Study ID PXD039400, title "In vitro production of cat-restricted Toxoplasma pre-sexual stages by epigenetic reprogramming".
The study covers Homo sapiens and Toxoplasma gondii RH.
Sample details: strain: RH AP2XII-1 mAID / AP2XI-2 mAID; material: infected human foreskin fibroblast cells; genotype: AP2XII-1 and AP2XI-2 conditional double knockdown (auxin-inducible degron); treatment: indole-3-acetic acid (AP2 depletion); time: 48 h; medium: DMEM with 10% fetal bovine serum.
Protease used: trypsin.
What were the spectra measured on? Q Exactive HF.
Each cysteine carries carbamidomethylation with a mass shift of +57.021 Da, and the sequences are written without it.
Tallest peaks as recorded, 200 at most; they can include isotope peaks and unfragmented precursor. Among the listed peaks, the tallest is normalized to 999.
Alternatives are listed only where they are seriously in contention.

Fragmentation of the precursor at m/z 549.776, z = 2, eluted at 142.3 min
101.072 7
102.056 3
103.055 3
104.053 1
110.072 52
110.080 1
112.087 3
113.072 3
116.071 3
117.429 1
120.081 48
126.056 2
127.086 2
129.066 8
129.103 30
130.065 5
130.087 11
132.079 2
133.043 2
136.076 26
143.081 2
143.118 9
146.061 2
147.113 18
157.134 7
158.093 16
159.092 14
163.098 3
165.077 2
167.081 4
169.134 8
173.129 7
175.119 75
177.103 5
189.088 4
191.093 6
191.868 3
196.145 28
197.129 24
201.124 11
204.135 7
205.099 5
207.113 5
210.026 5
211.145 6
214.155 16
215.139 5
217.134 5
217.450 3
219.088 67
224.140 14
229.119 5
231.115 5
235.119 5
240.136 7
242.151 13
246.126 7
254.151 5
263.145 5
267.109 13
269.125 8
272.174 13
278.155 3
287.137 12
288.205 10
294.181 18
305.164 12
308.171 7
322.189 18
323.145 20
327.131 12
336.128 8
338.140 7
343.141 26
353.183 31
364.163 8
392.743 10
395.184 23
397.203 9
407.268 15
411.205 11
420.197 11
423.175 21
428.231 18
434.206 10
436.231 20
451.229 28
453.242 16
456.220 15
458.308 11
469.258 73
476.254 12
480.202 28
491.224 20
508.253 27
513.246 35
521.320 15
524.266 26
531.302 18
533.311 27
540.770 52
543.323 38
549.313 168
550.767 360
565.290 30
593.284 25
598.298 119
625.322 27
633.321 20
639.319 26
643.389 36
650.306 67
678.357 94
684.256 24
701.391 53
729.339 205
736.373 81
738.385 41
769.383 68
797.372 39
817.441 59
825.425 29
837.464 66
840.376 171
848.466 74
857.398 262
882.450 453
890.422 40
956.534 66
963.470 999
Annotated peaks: 101.072 a1, 102.056 E immonium, 104.053 M immonium, 112.087 R-17 immonium, 120.081 F immonium, 158.093 y1-17, 175.119 y1, 214.155 a2, 224.140 b2-18, 242.151 b2, 305.164 y2-17, 322.189 y2, 353.183 b3-17, 420.197 y6-18^2+, 469.258 y3, 540.770 parent-18^2+, 598.298 y4, 729.339 y5, 840.376 y6-17, 857.398 y6
Candidates:
- QLQMEFFR (prob. 0.99)
Formula: C50H75N13O13S
Backbone bonds with an ion: 6 of 7
Source protein: Putative transmembrane protein (BN1205_064000, B9PLW6)
Stretches of unproven order: Q1-L2